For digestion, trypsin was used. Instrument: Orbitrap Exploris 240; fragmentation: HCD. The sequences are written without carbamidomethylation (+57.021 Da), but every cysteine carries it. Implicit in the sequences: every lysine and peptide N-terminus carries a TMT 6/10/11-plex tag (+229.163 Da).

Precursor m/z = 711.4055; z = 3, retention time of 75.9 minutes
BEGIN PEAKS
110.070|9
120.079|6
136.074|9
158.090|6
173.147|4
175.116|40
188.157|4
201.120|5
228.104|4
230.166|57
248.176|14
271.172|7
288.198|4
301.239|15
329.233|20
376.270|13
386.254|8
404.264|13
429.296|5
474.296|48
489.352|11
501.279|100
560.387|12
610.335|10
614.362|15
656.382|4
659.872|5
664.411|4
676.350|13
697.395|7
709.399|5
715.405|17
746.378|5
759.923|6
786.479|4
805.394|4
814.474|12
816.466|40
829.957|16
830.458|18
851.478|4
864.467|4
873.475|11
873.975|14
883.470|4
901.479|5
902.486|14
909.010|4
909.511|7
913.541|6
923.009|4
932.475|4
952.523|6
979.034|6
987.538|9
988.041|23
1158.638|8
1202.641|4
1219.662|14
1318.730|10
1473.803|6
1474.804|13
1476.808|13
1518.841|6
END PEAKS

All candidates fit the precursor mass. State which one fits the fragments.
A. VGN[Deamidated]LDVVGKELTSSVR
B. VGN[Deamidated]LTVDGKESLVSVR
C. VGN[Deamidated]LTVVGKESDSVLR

VGN[Deamidated]LTVVGKESDSVLR (C). For the b and y ions, the match counts are 8 for A, 12 for B and 23 for C.

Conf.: 0.99
Marked peaks: 158.090 (y1-NH3), 175.116 (y1), 201.120 (int(TV)), 230.166 (intact tag), 271.172 (y2-NH3), 288.198 (y2), 301.239 (a1), 329.233 (b1), 386.254 (b2), 474.296 (y4), 501.279 (b3), 610.335 (y9 2+), 614.362 (b4), 659.872 (y10 2+), 664.411 (b9 2+), 676.350 (y6), 697.395 (b5-H2O), 709.399 (y11 2+), 715.405 (b5), 759.923 (y12 2+), 786.479 (a6), 805.394 (y7), 814.474 (b6), 816.466 (y13 2+), 829.957 (b12 2+), 830.458 (b12 2+ isotope), 864.467 (b13-H2O 2+), 873.475 (b13 2+), 873.975 (y14 2+), 902.486 (y15 2+), 913.541 (b7), 923.009 (b14 2+), 1202.641 (y9-NH3), 1219.662 (y9), 1318.730 (y10), 1518.841 (y12)